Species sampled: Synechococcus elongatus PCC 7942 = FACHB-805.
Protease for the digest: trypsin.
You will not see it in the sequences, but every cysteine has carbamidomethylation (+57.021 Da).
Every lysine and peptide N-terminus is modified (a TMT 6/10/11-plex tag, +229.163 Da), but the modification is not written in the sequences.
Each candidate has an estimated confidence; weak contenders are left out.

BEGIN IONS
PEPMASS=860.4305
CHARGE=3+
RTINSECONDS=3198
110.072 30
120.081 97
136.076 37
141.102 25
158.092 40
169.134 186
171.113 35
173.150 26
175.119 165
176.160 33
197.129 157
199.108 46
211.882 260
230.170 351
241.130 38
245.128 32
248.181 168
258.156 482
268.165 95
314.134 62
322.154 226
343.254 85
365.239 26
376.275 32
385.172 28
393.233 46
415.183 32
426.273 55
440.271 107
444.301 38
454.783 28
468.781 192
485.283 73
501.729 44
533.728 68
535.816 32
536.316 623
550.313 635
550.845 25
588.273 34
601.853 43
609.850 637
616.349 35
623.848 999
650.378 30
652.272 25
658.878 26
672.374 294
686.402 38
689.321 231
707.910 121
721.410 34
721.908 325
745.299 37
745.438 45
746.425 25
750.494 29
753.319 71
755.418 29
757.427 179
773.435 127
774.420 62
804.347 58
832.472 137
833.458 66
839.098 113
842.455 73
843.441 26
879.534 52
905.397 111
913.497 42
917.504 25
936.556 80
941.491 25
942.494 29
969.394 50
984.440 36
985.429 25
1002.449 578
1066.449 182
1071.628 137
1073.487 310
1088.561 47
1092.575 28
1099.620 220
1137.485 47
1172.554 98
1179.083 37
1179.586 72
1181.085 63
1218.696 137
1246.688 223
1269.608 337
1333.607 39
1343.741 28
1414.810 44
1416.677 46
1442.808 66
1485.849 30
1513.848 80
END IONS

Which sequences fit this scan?
YKEGYFPVAPTDTSQDM[Oxidation]R (prob. 99%)

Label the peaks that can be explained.
623.848 -> b6++ | 550.313 -> b5++ | 1002.449 -> y9-CH4SO+ | 258.156 -> y2-CH4SO+ | 230.170 -> intact tag | 1269.608 -> y12-CH4SO+ | 721.908 -> b8++ | 1073.487 -> y10-CH4SO+ | 672.374 -> b7++ | 689.321 -> y6-CH4SO+ | 322.154 -> y2+ | 1246.688 -> b6+ | 1099.620 -> b5+ | 468.781 -> b4++ | 1066.449 -> y9+ | 757.427 -> b9++ | 175.119 -> y1+ | 1071.628 -> a5+ | 1218.696 -> a6+ | 839.098 -> precursor-CH4SO+++ | 905.397 -> y8-CH4SO+ | 440.271 -> b3++ | 1172.554 -> y11-CH4SO+ | 120.081 -> Imm-F | 268.165 -> internal-PVA | 936.556 -> b4+ | 1513.848 -> b9+ | 753.319 -> y6+ | 533.728 -> y9++ | 1442.808 -> b8+ | 314.134 -> internal-PTD | 804.347 -> y7-CH4SO+ | 879.534 -> b3+ | 969.394 -> y8+ | 1137.485 -> y10+ | 393.233 -> b1+ | 1416.677 -> y13-CH4SO+ | 501.729 -> y9-CH4SO++ | 1414.810 -> a8+ | 158.092 -> y1-NH3+ | 1333.607 -> y12+ | 136.076 -> Imm-Y | 588.273 -> y5-CH4SO+ | 415.183 -> internal-PTDT | 1485.849 -> a9+ | 750.494 -> b2+ | 1343.741 -> b7+ | 385.172 -> internal-APTD | 365.239 -> a1+ | 652.272 -> y5+

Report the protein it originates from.
Glutamine synthetase (Synpcc7942_2156, Q31L83), residues 178 to 195; it is shared, with other genes numbering 2.

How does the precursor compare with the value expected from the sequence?
The mass error is -3.2 ppm, as the calculated m/z is 860.4333.